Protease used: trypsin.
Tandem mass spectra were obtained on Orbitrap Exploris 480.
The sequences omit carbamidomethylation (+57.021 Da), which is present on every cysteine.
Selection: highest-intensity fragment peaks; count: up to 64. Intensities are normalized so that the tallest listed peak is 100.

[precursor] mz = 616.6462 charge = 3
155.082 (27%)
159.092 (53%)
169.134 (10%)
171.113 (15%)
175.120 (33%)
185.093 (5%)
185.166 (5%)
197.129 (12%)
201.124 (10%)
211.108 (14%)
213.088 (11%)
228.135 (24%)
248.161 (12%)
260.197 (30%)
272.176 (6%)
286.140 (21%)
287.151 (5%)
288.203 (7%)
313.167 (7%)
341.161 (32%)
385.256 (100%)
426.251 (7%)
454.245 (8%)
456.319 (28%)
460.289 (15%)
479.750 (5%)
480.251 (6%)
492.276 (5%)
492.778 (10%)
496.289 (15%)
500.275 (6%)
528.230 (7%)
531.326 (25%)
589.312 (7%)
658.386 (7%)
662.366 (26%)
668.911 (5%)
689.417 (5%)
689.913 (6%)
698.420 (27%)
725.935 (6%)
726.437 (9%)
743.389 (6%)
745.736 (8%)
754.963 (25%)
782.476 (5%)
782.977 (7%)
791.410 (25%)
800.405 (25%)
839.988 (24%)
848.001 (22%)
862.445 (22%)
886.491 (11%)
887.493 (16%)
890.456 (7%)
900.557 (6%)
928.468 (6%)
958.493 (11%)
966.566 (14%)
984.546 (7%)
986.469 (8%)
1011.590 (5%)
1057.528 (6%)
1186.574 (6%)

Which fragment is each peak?
ion	m/z
y_1 +R	175.120
y_2 +L	288.203
y_4 +TA	460.289
y_5 +A	531.326
y_6 +M	662.366
y_7 +E	791.410
y_8 +A	862.445
b_5	589.312
b_7 +PG	743.389
b_8 +G	800.405
b_10 +WA	1057.528
b_11 +E	1186.574
b_2-NH3	287.151
PTS internal	286.140
Imm-W	159.092

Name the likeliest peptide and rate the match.
FRPTSPGGWAEMATALR - secure, 99%

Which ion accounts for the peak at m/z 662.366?
Identity of m/z 662.366: y_6 - the last 6 residues (MATALR), charge 1+.

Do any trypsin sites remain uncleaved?
No missed sites.

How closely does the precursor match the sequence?
The calculated m/z is 616.6456, so the error is +1.0 ppm.

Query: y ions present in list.
y1, y2, y4, y5, y6, y7 and y8.